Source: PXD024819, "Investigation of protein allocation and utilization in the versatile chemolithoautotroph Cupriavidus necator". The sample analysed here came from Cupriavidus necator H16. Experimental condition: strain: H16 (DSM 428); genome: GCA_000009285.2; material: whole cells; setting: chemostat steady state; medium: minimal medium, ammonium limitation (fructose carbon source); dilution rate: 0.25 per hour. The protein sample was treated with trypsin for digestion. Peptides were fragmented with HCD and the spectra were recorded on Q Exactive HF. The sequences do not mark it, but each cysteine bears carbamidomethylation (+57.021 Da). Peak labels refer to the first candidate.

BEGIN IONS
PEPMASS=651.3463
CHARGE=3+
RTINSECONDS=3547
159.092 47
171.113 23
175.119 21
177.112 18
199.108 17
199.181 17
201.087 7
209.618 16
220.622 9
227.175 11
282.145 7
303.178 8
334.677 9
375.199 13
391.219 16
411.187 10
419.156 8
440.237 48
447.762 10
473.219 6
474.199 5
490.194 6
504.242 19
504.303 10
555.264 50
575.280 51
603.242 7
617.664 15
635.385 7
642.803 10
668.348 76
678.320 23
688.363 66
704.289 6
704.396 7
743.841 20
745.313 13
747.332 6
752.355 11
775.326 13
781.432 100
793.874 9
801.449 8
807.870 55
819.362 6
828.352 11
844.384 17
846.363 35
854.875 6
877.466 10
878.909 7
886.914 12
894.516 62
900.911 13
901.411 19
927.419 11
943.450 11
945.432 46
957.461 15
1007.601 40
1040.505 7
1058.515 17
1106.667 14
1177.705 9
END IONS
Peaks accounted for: 175.119: y1+, 303.178: y2+, 440.237: y3+, 220.622: y3++, 555.264: y4+, 668.348: y5+, 334.677: y5++, 781.432: y6+, 391.219: y6++, 894.516: y7+, 447.762: y7++, 1007.601: y8+, 504.303: y8++, 1106.667: y9+, 1177.705: y10+, 877.466: y15++, 617.664: y16+++, 199.108: b2+, 704.289: b6+, 775.326: b7+, 846.363: b8+, 945.432: b9+, 1058.515: b10+, 828.352: b8-H2O+, 927.419: b9-H2O+, 1040.505: b10-H2O+, 171.113: a2+, 747.332: a7+, 199.181: int. LI-CO, 201.087: int. EA, 227.175: int. LI, 419.156: int. AW[Dioxidation]E, 474.199: int. PSAW[Dioxidation], 490.194: int. AW[Dioxidation]EA, 603.242: int. PSAW[Dioxidation]E, 159.092: Imm-W
Peptide call: TPSAW[Dioxidation]EAAVLILIDHQR (good, 85%) or anything else (speculative, 15%)
Elemental formula: C87H138N24O27 | Precursor error: +0.4 ppm | Backbone bonds with an ion: 13 of 16 | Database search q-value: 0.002 | From protein: Amidase related to nicotinamidase,Isochorismatase family (H16_A2496, Q0K8T7) | Protein positions: 16-32 | Protein's organism: Cupriavidus necator | Precursor neutral mass: 1951.017 Da | Residues the ladder does not order: S3-E6